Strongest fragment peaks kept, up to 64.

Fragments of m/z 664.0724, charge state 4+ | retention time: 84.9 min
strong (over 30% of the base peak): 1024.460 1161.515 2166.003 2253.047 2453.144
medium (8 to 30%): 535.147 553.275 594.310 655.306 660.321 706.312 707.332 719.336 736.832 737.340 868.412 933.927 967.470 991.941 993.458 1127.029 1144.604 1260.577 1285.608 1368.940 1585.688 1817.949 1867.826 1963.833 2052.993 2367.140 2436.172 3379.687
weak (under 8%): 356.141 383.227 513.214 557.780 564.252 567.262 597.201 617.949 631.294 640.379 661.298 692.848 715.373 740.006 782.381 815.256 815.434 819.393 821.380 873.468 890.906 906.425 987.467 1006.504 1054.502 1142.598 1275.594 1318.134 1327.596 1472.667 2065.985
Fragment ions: {"1024.460": "y9", "1161.515": "y10", "1260.577": "y11", "1472.667": "y13", "736.832": "y13²⁺", "933.927": "y17²⁺", "661.298": "y18³⁺", "2166.003": "y20", "2253.047": "y21", "1127.029": "y21²⁺", "2453.144": "y23", "2436.172": "y23-NH3", "383.227": "b4-H2O", "737.340": "y13²⁺ M+1"}
Proposed sequence: SLSLSLADSGHLPDVHGFNSYGSHR
P(correct): 90%
PTMs: none
Precursor mass error: -2.9 ppm
Intensity explained: 50%
Measured neutral mass: 2652.260 Da
Residues whose order the peaks leave open: S1-L2, S3-L4, L6-A7, S9-L12, P13-D14, G17-R25

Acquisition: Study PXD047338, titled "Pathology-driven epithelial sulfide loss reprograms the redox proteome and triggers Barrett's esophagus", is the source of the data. The sample was obtained from Homo sapiens. Experimental condition: material: esophageal biopsy. The protease here was trypsin. The spectra were recorded on timsTOF Pro 2.